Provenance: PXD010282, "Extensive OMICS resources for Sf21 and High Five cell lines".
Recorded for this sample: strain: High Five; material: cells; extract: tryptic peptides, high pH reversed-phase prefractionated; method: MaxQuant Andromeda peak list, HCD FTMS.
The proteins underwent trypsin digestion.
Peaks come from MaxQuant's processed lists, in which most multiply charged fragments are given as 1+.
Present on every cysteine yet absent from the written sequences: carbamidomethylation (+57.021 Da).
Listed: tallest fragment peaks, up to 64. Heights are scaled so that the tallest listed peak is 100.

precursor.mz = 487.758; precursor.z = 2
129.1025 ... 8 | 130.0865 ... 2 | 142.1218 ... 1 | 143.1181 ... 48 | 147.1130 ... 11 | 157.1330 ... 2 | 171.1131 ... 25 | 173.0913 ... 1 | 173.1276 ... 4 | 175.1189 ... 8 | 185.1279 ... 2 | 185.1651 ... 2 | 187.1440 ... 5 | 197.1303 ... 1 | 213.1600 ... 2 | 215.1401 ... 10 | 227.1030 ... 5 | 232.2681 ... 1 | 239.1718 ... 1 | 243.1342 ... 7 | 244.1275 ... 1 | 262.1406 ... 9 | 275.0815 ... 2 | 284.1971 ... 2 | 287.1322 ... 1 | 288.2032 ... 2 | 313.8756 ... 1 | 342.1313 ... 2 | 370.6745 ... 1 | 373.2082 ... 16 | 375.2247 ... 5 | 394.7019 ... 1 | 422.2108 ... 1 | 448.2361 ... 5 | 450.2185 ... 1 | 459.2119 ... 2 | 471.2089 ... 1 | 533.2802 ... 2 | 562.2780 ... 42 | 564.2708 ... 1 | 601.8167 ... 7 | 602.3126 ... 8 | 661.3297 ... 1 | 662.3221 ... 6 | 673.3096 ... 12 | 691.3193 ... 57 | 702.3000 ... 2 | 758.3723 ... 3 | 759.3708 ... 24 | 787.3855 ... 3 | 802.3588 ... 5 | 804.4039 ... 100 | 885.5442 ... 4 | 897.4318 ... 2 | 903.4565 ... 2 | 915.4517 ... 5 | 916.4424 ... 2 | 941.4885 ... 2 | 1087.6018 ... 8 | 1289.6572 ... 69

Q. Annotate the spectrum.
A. 143.1181 -> a2; 171.1131 -> b2; 175.1189 -> y1; 185.1651 -> internal VL-CO; 213.1600 -> internal VL; 215.1401 -> internal LE-CO; 243.1342 -> internal LE; 275.0815 -> internal NC; 284.1971 -> b3; 288.2032 -> y2; 448.2361 -> y3; 562.2780 -> y4; 673.3096 -> y5-H2O; 691.3193 -> y5; 804.4039 -> y6

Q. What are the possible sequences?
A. AVLENCLR
Confidence: 99%

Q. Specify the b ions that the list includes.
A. b2 and b3.